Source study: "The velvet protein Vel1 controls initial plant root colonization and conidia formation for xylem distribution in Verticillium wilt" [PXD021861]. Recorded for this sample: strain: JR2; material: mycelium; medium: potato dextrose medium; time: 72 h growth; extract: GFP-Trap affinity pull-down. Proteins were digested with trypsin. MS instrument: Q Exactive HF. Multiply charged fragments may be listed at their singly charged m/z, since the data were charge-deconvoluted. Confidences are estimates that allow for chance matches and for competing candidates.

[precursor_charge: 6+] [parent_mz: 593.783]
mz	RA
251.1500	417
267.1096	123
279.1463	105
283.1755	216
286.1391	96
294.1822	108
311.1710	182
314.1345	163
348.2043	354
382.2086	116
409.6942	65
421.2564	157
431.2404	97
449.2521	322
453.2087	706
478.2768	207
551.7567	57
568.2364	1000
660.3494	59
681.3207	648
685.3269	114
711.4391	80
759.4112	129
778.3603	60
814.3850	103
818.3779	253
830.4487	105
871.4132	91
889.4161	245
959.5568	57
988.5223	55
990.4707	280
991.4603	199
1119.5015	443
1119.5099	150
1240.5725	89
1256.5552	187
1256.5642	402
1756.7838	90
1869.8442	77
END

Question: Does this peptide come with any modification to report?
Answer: No, none.

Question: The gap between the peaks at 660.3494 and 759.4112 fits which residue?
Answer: The observed gap, 99.0618, agrees with the residue mass of valine (V), 99.0684.

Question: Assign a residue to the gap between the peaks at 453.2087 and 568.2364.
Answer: A gap of 115.0277 fits aspartate (D), residue mass 115.0269.

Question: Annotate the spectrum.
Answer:
453.2087: y3+
568.2364: y4+
681.3207: y5+
818.3779: y6+
409.6942: y6++
889.4161: y7+
990.4707: y8+
1119.5099: y9+
1256.5642: y10+
685.3269: y11++
814.3850: y13++
1756.7838: y14+
1869.8442: y15+
449.2521: b4+
660.3494: b7+
759.4112: b8+
830.4487: b9+
871.4132: y7-H2O+
294.1822: b3-H2O+
431.2404: b4-H2O+
421.2564: a4+
251.1500: int(LH)
267.1096: int(EH)
311.1710: int(PGGV)
348.2043: int(PLH)
382.2086: int(PGGVA)

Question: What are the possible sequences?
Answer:
* TPLHPGGVAPHQEHTELEEELHETAHIDYDR (confidence 99%)

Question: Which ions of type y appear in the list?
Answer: y3, y4, y5, y6, y7, y8, y9, y10, y11, y13, y14 and y15.

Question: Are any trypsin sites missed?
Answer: Missed cleavages: none.

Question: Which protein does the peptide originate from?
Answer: Phosphoenolpyruvate carboxykinase (ATP) (VDGE_07446, A0A444RQC2), residues 43 to 73 (other genes whose proteins hold it: 1).